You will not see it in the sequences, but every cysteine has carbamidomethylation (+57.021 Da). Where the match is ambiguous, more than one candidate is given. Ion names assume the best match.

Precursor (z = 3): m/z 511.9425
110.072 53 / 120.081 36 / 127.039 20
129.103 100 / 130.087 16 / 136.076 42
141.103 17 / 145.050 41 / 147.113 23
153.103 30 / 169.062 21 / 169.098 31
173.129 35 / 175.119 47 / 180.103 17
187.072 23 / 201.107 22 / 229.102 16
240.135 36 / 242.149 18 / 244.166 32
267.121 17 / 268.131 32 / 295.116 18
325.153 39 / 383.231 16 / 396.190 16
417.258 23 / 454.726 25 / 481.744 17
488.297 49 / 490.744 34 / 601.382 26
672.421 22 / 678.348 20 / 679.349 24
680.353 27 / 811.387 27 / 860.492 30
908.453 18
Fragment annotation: 147.113 y(1) +K | 417.258 y(4) +GGR | 488.297 y(5) +A | 601.382 y(6) +I | 672.421 y(7) +A | 860.492 y(9) +ST | 187.072 b(2) +EG | 129.103 y(1)-H2O | 130.087 y(1)-NH3 | 169.062 b(2)-H2O | 268.131 b(3)-H2O | 325.153 b(4)-H2O | 396.190 b(5)-H2O | 242.149 internal-GAL
Candidates, best first:
* EGVGALM(ox)STAIAGGRK (good)
Modifications: oxidation on M7
Monoisotopic mass: 1532.7981 Da
Mass error: +4.9 ppm
Bonds covered: 7 of 15
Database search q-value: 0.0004
Precursor neutral mass: 1532.806 Da

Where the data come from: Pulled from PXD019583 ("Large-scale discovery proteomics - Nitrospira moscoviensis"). The sample analysed here came from Nitrospira moscoviensis. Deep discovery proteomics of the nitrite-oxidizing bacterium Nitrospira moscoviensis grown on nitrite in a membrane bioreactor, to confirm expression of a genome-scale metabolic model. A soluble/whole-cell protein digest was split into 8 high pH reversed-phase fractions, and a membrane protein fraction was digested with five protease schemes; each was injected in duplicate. Experimental condition: strain: M-1; genome: NZ_CP011801.1; material: cells; medium: NOB mineral salts medium with nitrite; setting: membrane bioreactor, steady state; extract: membrane protein fraction (DDM solubilised). Enzyme used for proteolysis: trypsin. Instrument for these spectra: Q Exactive.